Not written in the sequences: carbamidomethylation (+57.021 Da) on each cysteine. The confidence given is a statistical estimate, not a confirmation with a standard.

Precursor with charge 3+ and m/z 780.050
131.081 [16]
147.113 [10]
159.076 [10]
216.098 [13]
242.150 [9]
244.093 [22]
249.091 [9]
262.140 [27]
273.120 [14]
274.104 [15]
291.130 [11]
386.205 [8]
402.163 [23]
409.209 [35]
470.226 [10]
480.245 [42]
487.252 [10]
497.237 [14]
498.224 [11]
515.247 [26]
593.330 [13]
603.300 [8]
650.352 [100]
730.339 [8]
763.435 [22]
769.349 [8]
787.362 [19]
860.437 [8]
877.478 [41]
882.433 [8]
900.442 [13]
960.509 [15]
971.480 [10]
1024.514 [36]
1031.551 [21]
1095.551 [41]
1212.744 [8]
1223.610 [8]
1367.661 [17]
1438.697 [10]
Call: SADQLSQGLAGSQAM[Oxidation]NIGLAFDK
Estimated confidence: near certain
Formula: C98H160N28O36S | Explained intensity: 94%
Peak identities: 131.08 (a2) | 147.11 (y1) | 159.08 (b2) | 216.10 (internal-SQ) | 242.15 (internal-QL) | 244.09 (internal-DQ) | 262.14 (y2) | 273.12 (internal-SQG) | 274.10 (b3) | 386.21 (internal-LSQG) | 402.16 (b4) | 409.21 (y3) | 480.25 (y4) | 487.25 (a5) | 497.24 (b5-H2O) | 498.22 (b5-NH3) | 515.25 (b5) | 593.33 (y5) | 603.30 (y11-H2O(2+)) | 650.35 (y6) | 730.34 (b7) | 763.44 (y7) | 769.35 (b8-H2O) | 787.36 (b8) | 877.48 (y8) | 882.43 (b9-H2O) | 900.44 (b9) | 960.51 (y9-CH4SO) | 971.48 (b10) | 1024.51 (y9) | 1031.55 (y10-CH4SO) | 1095.55 (y10) | 1223.61 (y11) | 1367.66 (y13) | 1438.70 (y14)

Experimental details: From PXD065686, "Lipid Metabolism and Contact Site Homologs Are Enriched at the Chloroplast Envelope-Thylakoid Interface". Sample organism: Lathyrus oleraceus. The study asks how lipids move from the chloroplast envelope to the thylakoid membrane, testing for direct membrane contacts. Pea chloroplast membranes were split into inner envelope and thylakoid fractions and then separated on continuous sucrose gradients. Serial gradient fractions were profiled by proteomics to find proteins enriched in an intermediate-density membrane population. Experimental condition: material: chloroplast membrane fraction; extract: sucrose gradient membrane fraction, in-gel tryptic digest. Peptides were produced with trypsin as the protease. Data were collected on Orbitrap Eclipse.